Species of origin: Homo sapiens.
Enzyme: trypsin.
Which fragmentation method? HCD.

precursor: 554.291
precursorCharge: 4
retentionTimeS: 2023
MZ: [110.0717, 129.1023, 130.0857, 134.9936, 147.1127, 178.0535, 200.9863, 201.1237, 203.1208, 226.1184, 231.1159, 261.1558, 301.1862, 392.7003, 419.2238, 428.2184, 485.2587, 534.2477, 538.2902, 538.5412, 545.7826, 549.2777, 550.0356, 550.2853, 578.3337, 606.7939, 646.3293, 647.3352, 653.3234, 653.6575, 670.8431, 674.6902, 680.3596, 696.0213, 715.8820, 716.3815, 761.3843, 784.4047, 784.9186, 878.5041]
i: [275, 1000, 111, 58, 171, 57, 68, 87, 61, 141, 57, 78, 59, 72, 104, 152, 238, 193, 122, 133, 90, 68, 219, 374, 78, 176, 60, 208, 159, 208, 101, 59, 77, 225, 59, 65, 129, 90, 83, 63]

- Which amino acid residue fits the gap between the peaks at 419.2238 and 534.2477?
  The separation is 115.0239, consistent with aspartate (D) at residue mass 115.0269.

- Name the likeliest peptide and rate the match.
  KKLEM[Oxidation]DLKDLEAHIDSANK (prob. 99%)

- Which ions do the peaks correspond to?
  129.10: b(2)++, 550.29: p-NH3++++ M+1, 110.07: imm. H, 485.26: y(13)+++, 696.02: y(18)+++, 550.04: p-NH3++++, 653.66: y(17)+++ M+1, 647.34: y(6), 534.25: y(5), 606.79: y(11)++, 147.11: y(1), 653.32: y(17)+++, 428.22: y(8)++, 538.54: p-CH4SO++++ M+1, 761.38: b(6), 538.29: p-CH4SO++++, 130.09: y(1)-NH3, 419.22: y(4), 670.84: y(12)++, 261.16: y(2), 680.36: b(11)++, 392.70: y(7)++, 549.28: y(10)++, 716.38: b(12)++ M+1, 715.88: b(12)++